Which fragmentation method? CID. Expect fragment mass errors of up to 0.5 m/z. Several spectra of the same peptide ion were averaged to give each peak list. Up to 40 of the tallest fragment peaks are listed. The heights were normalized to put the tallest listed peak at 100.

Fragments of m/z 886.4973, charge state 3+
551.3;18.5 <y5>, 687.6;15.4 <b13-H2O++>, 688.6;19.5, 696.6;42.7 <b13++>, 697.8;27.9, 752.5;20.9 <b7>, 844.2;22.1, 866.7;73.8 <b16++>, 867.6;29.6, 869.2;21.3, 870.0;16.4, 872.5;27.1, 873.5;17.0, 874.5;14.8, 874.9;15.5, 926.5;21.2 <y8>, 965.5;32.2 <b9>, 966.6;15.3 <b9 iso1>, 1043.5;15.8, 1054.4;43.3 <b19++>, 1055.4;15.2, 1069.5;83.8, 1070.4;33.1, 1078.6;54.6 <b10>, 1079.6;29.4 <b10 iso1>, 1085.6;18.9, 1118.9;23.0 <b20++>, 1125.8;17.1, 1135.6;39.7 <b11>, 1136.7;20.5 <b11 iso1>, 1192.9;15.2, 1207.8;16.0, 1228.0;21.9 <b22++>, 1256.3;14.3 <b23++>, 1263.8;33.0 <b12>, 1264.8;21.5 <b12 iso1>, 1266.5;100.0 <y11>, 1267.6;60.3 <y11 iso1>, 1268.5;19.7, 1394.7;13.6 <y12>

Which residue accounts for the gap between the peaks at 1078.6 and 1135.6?
The spacing comes out at 57.0. That corresponds to glycine (G), residue mass 57.0.

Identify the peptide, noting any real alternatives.
GRLNVLVNVLGKKPQDLFDEFAGK
How sure: 0.99
Other possibilities: nothing close

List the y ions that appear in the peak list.
y5, y8, y11 and y12.

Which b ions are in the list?
b7, b9, b10, b11, b12, b13, b16, b19, b20, b22 and b23.